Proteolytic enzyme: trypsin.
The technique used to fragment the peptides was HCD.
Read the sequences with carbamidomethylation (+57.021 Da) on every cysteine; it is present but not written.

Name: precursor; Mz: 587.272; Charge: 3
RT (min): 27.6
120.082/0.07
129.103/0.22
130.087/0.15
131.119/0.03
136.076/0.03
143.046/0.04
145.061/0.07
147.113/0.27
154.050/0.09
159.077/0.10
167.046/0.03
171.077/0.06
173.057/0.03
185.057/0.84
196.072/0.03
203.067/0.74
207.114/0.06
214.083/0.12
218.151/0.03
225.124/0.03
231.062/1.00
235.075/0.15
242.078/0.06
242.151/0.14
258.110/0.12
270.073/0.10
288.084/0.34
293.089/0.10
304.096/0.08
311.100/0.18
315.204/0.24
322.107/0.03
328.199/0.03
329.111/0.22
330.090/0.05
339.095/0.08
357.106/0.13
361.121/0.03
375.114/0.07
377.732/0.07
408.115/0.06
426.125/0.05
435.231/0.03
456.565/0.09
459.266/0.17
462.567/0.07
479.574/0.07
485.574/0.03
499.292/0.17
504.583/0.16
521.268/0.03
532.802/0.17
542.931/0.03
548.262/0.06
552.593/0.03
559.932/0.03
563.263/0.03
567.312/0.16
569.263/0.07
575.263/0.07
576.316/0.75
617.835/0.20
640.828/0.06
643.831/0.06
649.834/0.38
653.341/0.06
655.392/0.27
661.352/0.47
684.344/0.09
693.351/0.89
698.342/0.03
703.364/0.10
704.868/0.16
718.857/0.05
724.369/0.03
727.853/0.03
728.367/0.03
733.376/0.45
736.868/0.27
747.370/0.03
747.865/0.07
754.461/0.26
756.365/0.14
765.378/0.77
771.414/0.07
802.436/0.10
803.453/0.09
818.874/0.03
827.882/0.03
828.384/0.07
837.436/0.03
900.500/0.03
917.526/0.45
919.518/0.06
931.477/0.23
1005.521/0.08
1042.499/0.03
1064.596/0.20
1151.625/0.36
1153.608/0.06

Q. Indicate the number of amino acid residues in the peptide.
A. Number of residues: 16.

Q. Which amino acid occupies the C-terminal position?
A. Residue: lysine (K).

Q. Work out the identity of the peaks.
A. 147.113 [y(1) +K] | 218.151 [y(2) +A] | 315.204 [y(3) +P] | 499.292 [y(5) +PS] | 655.392 [y(6) +R] | 328.199 [y(6)++] | 754.461 [y(7) +V] | 377.732 [y(7)++] | 917.526 [y(8) +Y] | 459.266 [y(8)++] | 1064.596 [y(9) +F] | 532.802 [y(9)++] | 1151.625 [y(10) +S] | 576.316 [y(10)++] | 649.834 [y(11)++ +M[Oxidation]] | 693.351 [y(12)++ +S] | 736.868 [y(13)++ +S] | 765.378 [y(14)++ +G] | 231.062 [b(2) +DD] | 288.084 [b(3) +G] | 375.114 [b(4) +S] | 129.103 [y(1)-H2O] | 130.087 [y(1)-NH3] | 900.500 [y(8)-NH3] | 567.312 [y(10)-H2O++] | 617.835 [y(11)-CH4SO++] | 640.828 [y(11)-H2O++] | 661.352 [y(12)-CH4SO++] | 684.344 [y(12)-H2O++] | 704.868 [y(13)-CH4SO++] | 733.376 [y(14)-CH4SO++] | 270.073 [b(3)-H2O] | 357.106 [b(4)-H2O] | 203.067 [a(2)] | 145.061 [int(GS)] | 173.057 [int(DG)] | 235.075 [int(SM[Oxidation])] | 304.096 [int(SSM[Oxidation]-H2O)] | 322.107 [int(SSM[Oxidation])] | 120.082 [imm(F)] | 136.076 [imm(Y)]

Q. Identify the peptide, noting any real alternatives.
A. DDGSSM[Oxidation]SFYVRPSPAK, confident